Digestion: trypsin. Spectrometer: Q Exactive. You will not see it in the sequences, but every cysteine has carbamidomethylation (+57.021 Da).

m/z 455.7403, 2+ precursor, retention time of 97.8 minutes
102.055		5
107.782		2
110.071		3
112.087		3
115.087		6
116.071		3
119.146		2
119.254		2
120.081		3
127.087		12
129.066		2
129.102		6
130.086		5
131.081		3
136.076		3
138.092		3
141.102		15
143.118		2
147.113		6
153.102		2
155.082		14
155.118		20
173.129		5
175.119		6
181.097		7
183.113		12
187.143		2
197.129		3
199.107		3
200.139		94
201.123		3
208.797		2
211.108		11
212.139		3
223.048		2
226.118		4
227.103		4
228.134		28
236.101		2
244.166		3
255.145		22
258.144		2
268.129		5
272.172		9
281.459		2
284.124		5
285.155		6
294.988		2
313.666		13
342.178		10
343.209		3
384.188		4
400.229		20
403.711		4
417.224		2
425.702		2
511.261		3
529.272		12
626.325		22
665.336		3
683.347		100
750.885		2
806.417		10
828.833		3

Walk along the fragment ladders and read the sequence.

Precursor m/z 455.7403 at 2+ works out to 909.466 Da neutral mass.

Beginning at water plus a proton (19.018), read the y ions from the C-terminus:
y1 175.119: +156.101 = R
y2 272.172: +97.053 = P
y3 343.209: +71.037 = A
y4 400.229: +57.020 = G
y5 529.272: +129.043 = E
y6 626.325: +97.053 = P
y7 683.347: +57.022 = G
What is left from the last y ion to MH+: 227.13 = a gap that may be A + R, or L/I + N, or Q + V (this step gives no order)

b ladder, starting at 1.007 for a proton, read from the N-terminus:
b2 228.134: +227.127 = a gap that may be A + R, or L/I + N, or Q + V (this step gives no order)
b3 285.155: +57.021 = G

From these steps alone: <227.127>GPEGAPR.

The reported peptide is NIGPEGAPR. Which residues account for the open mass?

- NI: calculated 227.127, observed 227.127
Peptide mass: 909.467 Da (calculated).

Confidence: 0.99
Peak identities:
175.119: y1
272.172: y2
343.209: y3
400.229: y4
529.272: y5
626.325: y6
313.666: y6(2+)
683.347: y7
342.178: y7(2+)
228.134: b2
285.155: b3
255.145: y2-NH3
665.336: y7-H2O
211.108: b2-NH3
268.129: b3-NH3
200.139: a2
127.087: internal-GP-CO
129.066: internal-GA
155.082: internal-GP
199.107: internal-PE-CO
226.118: internal-GAP
227.103: internal-PE
284.124: internal-GPE
102.055: imm E
112.087: imm R-NH3